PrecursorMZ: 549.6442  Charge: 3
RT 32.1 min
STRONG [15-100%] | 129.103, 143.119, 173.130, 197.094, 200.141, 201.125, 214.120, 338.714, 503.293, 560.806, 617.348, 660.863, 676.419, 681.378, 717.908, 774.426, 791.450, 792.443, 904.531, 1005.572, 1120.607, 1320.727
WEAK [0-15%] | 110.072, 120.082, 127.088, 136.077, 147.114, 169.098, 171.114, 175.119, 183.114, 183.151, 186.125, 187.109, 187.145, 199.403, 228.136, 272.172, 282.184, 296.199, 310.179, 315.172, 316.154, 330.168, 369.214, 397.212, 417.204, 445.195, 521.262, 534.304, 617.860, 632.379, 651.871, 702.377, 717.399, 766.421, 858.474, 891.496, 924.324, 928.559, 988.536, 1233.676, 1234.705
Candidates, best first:
* VNISLDTLDPLRYK	99%
Theoretical neutral mass: 1645.9039 Da
Precursor error: +4.2 ppm
Explained intensity: 69%
Bond coverage: 11 of 13
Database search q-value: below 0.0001
Order taken from the database: P10-R12
Labelled peaks:
  129.103 y1-H2O
  136.077 Y immonium
  147.114 y1
  173.130 int IS-CO
  183.114 int IS-H2O
  186.125 a2
  197.094 b2-NH3
  200.141 int NI-CO
  201.125 int IS
  214.120 b2
  228.136 int NI
  310.179 y2
  316.154 int SLD
  330.168 int LDT
  338.714 y5^2+
  397.212 b4-NH3
  445.195 int DTLD
  503.293 y8^2+
  560.806 y9^2+
  617.348 y10^2+
  651.871 y11-H2O^2+
  660.863 y11^2+
  676.419 y5
  717.399 y12^2+
  774.426 y13^2+
  791.450 y6
  904.531 y7
  988.536 y8-NH3
  1005.572 y8
  1120.607 y9
  1233.676 y10
  1320.727 y11

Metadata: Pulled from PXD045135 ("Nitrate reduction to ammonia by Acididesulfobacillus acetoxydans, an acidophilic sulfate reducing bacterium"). Species: Acididesulfobacillus acetoxydans. Sample conditions: strain: DSM 29876; material: cells; medium: anoxic basal medium with glycerol and yeast extract; time: mid-exponential phase; treatment: nitrate as electron acceptor (20 mM nitrate). Protease: trypsin. Acquisition: HCD on Orbitrap Exploris 480.